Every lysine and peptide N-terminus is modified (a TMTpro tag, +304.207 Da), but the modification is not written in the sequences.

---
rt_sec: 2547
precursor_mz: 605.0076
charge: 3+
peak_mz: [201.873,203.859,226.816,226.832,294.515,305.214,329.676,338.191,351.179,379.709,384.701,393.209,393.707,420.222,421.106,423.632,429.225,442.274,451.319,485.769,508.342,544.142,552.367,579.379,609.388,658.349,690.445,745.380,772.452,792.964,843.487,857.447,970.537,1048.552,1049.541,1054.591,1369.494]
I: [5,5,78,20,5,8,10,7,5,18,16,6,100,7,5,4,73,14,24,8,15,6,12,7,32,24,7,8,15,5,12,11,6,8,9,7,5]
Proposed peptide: HSEQAIAYGTK
Est. probability: 85%
Runners-up: HSEQALAYGTK - 15%
Elemental formula: C68[13C]14H131N17[15N]4O24 | Calculated mass: 1812.0027 Da | Mass error: -0.9 ppm | Share of listed intensity explained: 61% | Bonds covered: 9 of 10 | Order not shown by the fragments: S2-E3
Peak labels (top candidate):
305.214: tag ion
329.676: b(3)^2
384.701: b(4)-18^2
393.707: b(4)^2
420.222: b(5)-18^2
429.225: b(5)^2
442.274: b(1)
451.319: y(1)
485.769: b(6)^2
552.367: y(2)
609.388: y(3)
658.349: b(3)
772.452: y(4)
843.487: y(5)
857.447: b(5)
970.537: b(6)

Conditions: The sample was digested using trypsin. Data were collected on Orbitrap Fusion Lumos.